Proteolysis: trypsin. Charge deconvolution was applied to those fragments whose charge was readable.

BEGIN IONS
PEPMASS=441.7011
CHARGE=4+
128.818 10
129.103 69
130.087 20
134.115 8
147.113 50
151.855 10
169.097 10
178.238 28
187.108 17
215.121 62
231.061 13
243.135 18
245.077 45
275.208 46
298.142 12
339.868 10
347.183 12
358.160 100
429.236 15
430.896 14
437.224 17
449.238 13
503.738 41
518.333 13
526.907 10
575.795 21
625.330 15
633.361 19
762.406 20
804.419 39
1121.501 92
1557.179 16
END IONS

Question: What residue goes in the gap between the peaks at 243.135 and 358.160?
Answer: The gap is 115.025, which matches aspartate (D), residue mass 115.027.

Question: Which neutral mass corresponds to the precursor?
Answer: 1762.775 Da [(m/z − 1.00728) × 4].

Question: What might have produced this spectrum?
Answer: IEDVGEDDEEDKDKK
Probability: 90%
Runners-up: IEDVGEDDEEDKKDK (prob. 10%)

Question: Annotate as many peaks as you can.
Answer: 129.103 is y1-H2O | 130.087 is y1-NH3 | 147.113 is y1 | 187.108 is y3-NH3++ | 231.061 is internal DD | 243.135 is b2 | 245.077 is internal ED | 275.208 is y2 | 358.160 is b3 | 437.224 is y7-H2O++ | 503.738 is y8++ | 518.333 is y4 | 633.361 is y5 | 762.406 is y6 | 1121.501 is y9

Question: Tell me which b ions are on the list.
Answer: b2 and b3.

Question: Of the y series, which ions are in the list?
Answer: y1, y2, y4, y5, y6, y8 and y9.

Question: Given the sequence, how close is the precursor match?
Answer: The m/z should be 441.7009 in theory, so the error is +0.5 ppm.